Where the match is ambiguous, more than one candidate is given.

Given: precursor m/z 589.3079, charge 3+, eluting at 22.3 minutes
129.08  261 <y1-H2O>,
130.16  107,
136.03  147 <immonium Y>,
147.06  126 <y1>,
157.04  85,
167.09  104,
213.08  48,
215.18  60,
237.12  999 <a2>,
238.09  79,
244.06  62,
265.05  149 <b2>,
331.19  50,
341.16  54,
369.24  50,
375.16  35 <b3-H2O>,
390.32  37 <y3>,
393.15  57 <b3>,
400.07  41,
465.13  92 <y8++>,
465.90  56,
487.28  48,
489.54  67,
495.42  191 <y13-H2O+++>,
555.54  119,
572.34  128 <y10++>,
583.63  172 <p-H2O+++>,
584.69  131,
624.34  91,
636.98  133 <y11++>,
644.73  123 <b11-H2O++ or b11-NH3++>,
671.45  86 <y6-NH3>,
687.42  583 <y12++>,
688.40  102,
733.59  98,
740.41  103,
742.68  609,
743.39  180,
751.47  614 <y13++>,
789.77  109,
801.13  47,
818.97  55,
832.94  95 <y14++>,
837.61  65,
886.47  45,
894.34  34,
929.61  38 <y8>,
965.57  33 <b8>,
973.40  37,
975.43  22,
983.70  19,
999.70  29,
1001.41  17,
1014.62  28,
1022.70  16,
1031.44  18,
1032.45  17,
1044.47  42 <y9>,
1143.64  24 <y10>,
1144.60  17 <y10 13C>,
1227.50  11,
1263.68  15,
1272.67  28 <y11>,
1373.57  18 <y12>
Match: TYQTEVDKLRAANEK (prob. 99%)
Mods: none | Calculated mass: 1764.9006 Da | Error: +0.7 ppm | Backbone bonds with an ion: 10 of 14 | Precursor neutral mass: 1764.902 Da

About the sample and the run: Taxon: Mus musculus. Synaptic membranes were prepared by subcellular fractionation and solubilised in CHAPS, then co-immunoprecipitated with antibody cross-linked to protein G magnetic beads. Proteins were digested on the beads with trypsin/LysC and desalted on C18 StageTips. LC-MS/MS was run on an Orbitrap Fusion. The proteins were cleaved with trypsin. The fragmentation method was HCD, and the measurements were made on Orbitrap Fusion. MS2 resolution: low (0.5 m/z tolerance).